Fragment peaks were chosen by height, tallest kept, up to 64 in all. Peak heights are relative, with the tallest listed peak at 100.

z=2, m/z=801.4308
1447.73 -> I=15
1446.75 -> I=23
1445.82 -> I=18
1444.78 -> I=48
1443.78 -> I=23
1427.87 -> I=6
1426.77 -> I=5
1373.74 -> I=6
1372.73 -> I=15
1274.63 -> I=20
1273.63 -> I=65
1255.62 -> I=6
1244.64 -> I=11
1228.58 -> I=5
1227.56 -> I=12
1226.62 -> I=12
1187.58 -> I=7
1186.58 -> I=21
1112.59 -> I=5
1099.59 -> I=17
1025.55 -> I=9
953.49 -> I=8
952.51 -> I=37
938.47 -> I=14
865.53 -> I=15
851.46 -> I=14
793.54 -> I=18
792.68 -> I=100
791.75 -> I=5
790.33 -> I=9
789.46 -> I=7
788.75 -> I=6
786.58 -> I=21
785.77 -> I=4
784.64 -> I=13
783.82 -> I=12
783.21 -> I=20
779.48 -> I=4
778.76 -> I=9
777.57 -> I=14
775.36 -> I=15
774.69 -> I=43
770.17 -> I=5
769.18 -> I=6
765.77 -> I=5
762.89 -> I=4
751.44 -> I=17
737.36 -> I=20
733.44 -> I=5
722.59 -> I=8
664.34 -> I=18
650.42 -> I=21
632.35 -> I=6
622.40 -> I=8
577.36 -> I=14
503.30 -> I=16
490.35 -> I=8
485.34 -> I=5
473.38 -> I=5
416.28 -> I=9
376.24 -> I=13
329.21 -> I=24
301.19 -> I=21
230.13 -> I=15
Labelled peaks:
| m/z | ion |
|---|---|
| 376.24 | y(1) |
| 490.35 | y(2) |
| 577.36 | y(3) |
| 664.34 | y(4) |
| 751.44 | y(5) |
| 865.53 | y(6) |
| 952.51 | y(7) |
| 1099.59 | y(8) |
| 1186.58 | y(9) |
| 1273.63 | y(10) |
| 329.21 | b(1) |
| 416.28 | b(2) |
| 503.30 | b(3) |
| 650.42 | b(4) |
| 737.36 | b(5) |
| 851.46 | b(6) |
| 938.47 | b(7) |
| 1025.55 | b(8) |
| 1112.59 | b(9) |
| 1226.62 | b(10) |
| 473.38 | y(2)-NH3 |
| 733.44 | y(5)-H2O |
| 1255.62 | y(10)-H2O |
| 485.34 | b(3)-H2O |
| 632.35 | b(4)-H2O |
| 301.19 | a(1) |
| 622.40 | a(4) |
| 792.68 | p-H2O^2 |
| 953.49 | y(7) isotope |
| 1187.58 | y(9) isotope |
| 1274.63 | y(10) isotope |
Candidate sequences:
1) [+229.1629]-VSSFSNSSSNK[+229.1629] 0.99
Error: +0.5 ppm
Share of listed intensity explained: 57%
Protein match: Zinc finger protein 318 (ZNF318, Q5VUA4)
Taxon: Homo sapiens
Order taken from the database: none

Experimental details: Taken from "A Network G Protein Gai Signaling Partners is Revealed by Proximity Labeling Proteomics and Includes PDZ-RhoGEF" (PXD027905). Organism(s): Homo sapiens. Protein digestion was performed with trypsin. MS/MS on Orbitrap Fusion, fragmentation by CID. The fragment scans are low resolution (about ±0.5 m/z).